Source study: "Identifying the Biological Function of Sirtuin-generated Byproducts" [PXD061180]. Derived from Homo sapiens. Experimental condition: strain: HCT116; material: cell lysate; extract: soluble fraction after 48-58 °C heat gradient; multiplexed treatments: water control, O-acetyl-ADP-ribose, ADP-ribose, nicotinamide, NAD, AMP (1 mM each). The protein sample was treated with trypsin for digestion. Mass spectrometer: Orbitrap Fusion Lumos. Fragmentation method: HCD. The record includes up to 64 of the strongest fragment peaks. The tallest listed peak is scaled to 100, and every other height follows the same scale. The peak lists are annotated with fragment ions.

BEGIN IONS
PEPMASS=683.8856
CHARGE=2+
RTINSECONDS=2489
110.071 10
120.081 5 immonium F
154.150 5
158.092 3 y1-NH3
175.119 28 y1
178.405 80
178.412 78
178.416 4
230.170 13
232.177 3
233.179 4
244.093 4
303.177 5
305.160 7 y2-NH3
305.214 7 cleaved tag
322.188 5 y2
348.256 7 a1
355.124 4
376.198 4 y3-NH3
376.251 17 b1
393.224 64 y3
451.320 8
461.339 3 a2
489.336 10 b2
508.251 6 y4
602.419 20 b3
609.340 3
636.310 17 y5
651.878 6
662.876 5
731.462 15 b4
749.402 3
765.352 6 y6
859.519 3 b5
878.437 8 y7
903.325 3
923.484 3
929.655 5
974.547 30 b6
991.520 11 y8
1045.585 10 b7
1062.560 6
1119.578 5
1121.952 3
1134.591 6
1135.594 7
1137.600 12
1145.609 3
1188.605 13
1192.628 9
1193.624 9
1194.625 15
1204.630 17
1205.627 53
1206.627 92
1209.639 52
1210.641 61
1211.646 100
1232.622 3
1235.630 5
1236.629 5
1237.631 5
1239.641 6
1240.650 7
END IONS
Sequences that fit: {"[TMTpro]-ALLEQDAFR": "high"}
Mods: a TMTpro tag on the N-terminus; Formula: C55[13C]7H100N14[15N]2O18; Error: -0.8 ppm; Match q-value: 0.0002; Protein: Ankyrin repeat and BTB/POZ domain-containing protein 2 (ABTB2, Q8N961); Residues: 981-989; Taxon: Homo sapiens; Measured neutral mass: 1365.757 Da